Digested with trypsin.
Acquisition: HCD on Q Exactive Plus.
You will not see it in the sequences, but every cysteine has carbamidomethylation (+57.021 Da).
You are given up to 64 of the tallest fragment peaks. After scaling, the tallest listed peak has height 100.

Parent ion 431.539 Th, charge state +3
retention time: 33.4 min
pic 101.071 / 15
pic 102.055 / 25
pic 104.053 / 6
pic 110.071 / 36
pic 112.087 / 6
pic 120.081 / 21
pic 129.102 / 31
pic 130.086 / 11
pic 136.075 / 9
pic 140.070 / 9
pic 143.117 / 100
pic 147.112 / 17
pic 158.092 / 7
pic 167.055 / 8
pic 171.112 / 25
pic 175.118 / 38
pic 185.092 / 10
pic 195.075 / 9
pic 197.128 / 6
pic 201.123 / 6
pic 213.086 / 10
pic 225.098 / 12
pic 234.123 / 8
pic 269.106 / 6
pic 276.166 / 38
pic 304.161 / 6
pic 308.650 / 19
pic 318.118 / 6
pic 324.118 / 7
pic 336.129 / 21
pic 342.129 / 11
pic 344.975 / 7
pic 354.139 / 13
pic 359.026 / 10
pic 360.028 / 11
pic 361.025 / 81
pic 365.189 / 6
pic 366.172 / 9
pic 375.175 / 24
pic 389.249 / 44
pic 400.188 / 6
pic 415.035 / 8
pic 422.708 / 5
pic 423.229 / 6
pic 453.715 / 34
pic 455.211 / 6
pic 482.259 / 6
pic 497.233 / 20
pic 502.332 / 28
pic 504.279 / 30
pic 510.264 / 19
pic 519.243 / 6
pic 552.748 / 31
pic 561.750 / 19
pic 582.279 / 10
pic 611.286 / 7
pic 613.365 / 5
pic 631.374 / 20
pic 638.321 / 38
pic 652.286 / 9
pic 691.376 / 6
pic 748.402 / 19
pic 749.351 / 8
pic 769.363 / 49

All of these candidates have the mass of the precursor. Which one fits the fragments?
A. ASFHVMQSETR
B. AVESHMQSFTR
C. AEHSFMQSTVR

Option B. b and y ions with a match: 3 for A, 11 for B and 2 for C.

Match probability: 99%
Ion assignments:
* 101.071 = Q immonium
* 102.055 = E immonium
* 104.053 = M immonium
* 110.071 = H immonium
* 112.087 = R-NH3 immonium
* 120.081 = F immonium
* 143.117 = a2
* 158.092 = y1-NH3
* 171.112 = b2
* 175.118 = y1
* 225.098 = internal SH
* 269.106 = internal HM
* 276.166 = y2
* 336.129 = internal ESH-H2O
* 354.139 = internal ESH
* 423.229 = y3
* 453.715 = y7++
* 497.233 = y8++
* 510.264 = y4
* 552.748 = y9-H2O++
* 561.750 = y9++
* 611.286 = y10++
* 638.321 = y5
* 769.363 = y6